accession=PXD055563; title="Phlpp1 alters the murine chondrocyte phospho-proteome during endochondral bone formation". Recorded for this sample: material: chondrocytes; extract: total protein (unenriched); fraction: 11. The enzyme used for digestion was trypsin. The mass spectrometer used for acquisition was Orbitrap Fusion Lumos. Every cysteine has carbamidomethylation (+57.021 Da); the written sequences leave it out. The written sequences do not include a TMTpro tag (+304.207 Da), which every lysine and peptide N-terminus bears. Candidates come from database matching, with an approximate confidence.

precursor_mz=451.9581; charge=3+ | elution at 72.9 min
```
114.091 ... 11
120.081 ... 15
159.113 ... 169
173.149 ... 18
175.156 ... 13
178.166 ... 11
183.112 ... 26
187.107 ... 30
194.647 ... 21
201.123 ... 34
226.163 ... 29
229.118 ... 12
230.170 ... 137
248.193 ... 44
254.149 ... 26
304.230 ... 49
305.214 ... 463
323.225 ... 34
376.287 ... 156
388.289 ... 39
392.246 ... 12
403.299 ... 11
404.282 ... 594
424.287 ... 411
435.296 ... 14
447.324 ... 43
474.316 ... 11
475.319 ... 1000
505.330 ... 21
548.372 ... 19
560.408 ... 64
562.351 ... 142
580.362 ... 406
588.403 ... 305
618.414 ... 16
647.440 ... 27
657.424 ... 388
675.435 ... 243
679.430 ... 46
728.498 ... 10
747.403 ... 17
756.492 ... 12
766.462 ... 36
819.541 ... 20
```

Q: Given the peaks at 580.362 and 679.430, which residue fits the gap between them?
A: Peak-to-peak difference 99.068; matches valine (V), residue mass 99.068.

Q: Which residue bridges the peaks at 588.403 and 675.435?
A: Here the gap is 87.032, a match for serine (S) with its residue mass of 87.032.

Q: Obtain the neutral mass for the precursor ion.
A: It is 1352.852 Da, since (m/z − 1.00728) × 3 gives that value.

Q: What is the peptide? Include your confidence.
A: VAISVEK
Reliability: firm
Other candidates: none

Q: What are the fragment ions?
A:
ion	m/z
SV-CO internal	159.113
IS-H2O internal	183.112
SV internal	187.107
IS internal	201.123
y1 2+	226.163
VE internal	229.118
cleaved tag	305.214
a1	376.287
b1	404.282
a2	447.324
b2	475.319
a3	560.408
y2-H2O	562.351
y2	580.362
b3	588.403
a4	647.440
b4-H2O	657.424
b4	675.435
y3	679.430
b5-H2O	756.492
y4	766.462